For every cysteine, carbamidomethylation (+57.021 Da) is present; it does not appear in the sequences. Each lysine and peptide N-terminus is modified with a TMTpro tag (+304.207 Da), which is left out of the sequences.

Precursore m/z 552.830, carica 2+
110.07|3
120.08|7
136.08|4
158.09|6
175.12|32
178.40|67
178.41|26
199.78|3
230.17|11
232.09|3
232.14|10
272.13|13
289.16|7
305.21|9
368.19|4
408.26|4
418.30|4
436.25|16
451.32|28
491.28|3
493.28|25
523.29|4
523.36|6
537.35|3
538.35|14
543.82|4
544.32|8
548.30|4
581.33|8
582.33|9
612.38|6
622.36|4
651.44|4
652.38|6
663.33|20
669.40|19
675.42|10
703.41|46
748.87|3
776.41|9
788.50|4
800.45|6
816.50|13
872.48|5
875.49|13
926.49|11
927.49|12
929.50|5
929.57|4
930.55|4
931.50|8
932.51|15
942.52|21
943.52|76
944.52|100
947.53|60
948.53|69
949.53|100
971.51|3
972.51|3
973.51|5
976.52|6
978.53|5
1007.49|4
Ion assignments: 158.09 is y1-NH3, 175.12 is y1, 272.13 is y2-NH3, 289.16 is y2, 305.21 is tag ion, 408.26 is a1, 436.25 is b1, 493.28 is b2, 543.82 is parent-H2O++, 544.32 is parent-NH3++, 612.38 is y5, 652.38 is y6-NH3, 669.40 is y6, 675.42 is a4, 703.41 is b4, 788.50 is a5, 816.50 is b5, 930.55 is b6
Candidate sequences:
1. MGPLINR: 0.99
Elemental formula: C42[13C]7H86N12[15N]2O12S
Monoisotopic mass: 1103.6446 Da
Share of listed intensity explained: 23%
Bond coverage: 5 of 6
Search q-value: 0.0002
Precursor neutral mass: 1103.645 Da
Stretches of unproven order: P3-L4

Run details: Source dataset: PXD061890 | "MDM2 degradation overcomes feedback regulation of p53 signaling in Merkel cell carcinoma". Taxon: Homo sapiens. Enzyme: trypsin. The spectra come from Orbitrap Fusion Lumos, and fragmentation was by HCD.